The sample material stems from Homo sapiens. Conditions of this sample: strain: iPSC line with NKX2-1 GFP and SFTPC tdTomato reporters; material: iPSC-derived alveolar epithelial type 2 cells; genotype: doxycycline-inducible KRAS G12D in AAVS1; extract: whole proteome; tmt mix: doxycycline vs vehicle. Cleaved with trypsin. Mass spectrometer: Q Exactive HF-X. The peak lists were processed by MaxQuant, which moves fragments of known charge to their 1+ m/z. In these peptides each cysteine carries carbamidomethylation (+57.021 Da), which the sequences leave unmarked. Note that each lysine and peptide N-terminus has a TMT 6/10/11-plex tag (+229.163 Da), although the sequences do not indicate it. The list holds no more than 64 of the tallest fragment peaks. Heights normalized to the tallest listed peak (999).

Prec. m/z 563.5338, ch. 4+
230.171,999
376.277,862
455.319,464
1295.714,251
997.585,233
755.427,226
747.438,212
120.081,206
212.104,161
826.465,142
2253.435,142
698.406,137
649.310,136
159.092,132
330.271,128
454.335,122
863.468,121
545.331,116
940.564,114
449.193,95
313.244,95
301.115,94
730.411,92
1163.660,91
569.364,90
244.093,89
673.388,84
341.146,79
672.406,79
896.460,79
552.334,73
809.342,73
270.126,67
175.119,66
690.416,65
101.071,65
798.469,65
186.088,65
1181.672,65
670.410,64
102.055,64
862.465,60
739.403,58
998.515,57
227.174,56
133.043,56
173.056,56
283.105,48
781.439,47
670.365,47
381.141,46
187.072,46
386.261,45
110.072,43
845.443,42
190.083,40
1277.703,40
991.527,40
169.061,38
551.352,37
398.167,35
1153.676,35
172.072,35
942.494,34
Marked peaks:
175.119	y1 +R
449.193	y3 +CN
649.310	y5 +SI
809.342	y6 +C
940.564	b4
997.585	b5 +G
1181.672	b7 +PS
1295.714	b8 +N
1163.660	b7-H2O
1277.703	b8-H2O
1153.676	a7
102.055	E immonium
110.072	H immonium
120.081	F immonium
133.043	C(cam) immonium
230.171	intact tag
Best match: KHSEGPSNFCSICNR - high
Modifications: only the fixed ones | Formula: C88[13C]8H153N27[15N]2O29S2 | Precursor mass error: +1.0 ppm | Intensity explained: 34% | Bond coverage: 8 of 14 | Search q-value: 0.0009 | Organism: Homo sapiens | Order taken from the database: K1-E4, P6-S7, S11-I12, C13-N14